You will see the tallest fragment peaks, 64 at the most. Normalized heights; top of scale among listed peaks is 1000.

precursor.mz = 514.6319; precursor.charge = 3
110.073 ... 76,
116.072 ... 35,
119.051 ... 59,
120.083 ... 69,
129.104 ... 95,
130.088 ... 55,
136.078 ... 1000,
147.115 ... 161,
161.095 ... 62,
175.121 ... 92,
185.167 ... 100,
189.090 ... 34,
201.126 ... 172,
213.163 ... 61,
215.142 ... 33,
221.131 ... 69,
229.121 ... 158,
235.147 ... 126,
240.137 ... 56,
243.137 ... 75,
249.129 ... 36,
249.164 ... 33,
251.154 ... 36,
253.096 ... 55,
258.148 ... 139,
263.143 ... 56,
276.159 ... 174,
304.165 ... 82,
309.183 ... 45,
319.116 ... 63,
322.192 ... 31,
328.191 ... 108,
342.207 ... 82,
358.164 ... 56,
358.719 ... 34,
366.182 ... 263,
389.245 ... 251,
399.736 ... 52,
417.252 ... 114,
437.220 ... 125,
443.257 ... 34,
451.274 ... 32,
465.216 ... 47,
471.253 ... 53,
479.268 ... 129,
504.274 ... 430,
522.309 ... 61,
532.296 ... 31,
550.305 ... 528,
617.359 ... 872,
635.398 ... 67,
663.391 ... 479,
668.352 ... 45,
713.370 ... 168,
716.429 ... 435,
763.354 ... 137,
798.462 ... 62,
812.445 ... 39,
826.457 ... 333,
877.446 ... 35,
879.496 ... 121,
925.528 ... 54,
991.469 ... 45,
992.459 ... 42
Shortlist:
1) IDHIALYVLDLEK [0.99]
Modified residues: none | Molecular formula: C72H116N16O21 | Calculated monoisotopic mass: 1540.8501 Da | Mass error: +15.4 ppm | Measured neutral mass: 1540.874 Da
Peak assignments: 136.08 (Y immonium), 617.36 (y5), 550.31 (b5), 663.39 (b6), 716.43 (y6), 504.27 (y4), 826.46 (b7), 366.18 (b3), 389.25 (y3), 276.16 (y2), 201.13 (a2), 147.12 (y1), 229.12 (b2), 258.15 (y2-H2O), 479.27 (b4), 235.15 (YV-CO internal), 437.22 (DHIA internal), 879.50 (y7), 328.19 (VLD internal), 185.17 (VL-CO internal), 129.10 (y1-H2O), 342.21 (LDL internal), 110.07 (H immonium), 243.14 (LE internal), 635.40 (a6), 798.46 (a7), 522.31 (a5), 213.16 (VL internal), 263.14 (YV internal), 240.14 (b4^2), 358.16 (DLE internal), 253.10 (DH internal), 130.09 (y1-NH3), 925.53 (b8), 471.25 (LDLE internal), 309.18 (y5^2), 251.15 (HI internal), 358.72 (y6^2), 215.14 (LE-CO internal), 451.27 (a4), 532.30 (b5-H2O), 322.19 (HIA internal)

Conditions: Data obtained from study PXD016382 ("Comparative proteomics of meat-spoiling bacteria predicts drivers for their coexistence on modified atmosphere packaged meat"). Sample details: material: bacterial cells; medium: meat simulation medium; time: exponential growth phase. Proteins were cut into peptides with trypsin. The instrument in this experiment was Q Exactive HF-X; ions were fragmented by HCD.